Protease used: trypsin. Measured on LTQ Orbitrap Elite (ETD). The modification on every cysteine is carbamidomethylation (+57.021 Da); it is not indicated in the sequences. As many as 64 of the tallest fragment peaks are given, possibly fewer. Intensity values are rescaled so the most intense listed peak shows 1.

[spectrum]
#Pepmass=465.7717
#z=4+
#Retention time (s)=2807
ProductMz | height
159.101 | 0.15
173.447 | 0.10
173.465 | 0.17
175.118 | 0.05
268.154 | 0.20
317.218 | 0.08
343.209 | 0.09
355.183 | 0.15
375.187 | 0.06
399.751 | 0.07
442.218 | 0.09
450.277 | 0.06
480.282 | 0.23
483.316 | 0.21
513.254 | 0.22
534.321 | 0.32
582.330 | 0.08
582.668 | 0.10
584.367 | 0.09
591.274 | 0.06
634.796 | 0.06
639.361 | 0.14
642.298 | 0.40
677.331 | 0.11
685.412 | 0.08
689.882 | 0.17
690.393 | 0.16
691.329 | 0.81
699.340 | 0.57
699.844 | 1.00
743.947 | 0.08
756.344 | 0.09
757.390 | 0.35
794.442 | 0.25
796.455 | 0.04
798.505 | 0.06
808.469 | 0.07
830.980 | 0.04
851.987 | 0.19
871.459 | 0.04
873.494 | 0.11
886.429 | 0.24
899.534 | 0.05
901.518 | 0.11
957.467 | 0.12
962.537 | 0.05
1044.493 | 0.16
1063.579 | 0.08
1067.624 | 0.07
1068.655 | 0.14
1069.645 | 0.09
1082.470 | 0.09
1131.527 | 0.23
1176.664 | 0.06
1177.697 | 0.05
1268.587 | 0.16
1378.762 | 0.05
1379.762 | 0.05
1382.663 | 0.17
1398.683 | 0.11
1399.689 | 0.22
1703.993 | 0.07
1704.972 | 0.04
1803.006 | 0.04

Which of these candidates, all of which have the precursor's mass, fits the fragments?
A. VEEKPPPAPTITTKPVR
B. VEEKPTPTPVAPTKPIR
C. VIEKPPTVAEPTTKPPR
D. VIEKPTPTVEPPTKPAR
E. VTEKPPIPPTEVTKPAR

Answer A: VEEKPPPAPTITTKPVR.

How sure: high
What each peak is: 159.101 z_1; 175.118 y_1; 343.209 z_6^2; 375.187 c_3; 399.751 z_7^2; 450.277 z_8^2; 483.316 z_4; 534.321 z_10^2; 582.330 z_16^3; 582.668 z_16^3 iso1; 584.367 z_5; 639.361 c_12^2; 685.412 z_6; 689.882 c_13^2; 743.947 z_14^2; 794.442 c_7; 798.505 z_7; 808.469 z_15^2; 851.987 c_16^2; 899.534 z_8; 962.537 c_9; 1063.579 c_10; 1067.624 z_10; 1176.664 c_11; 1378.762 c_13; 1379.762 c_13 iso1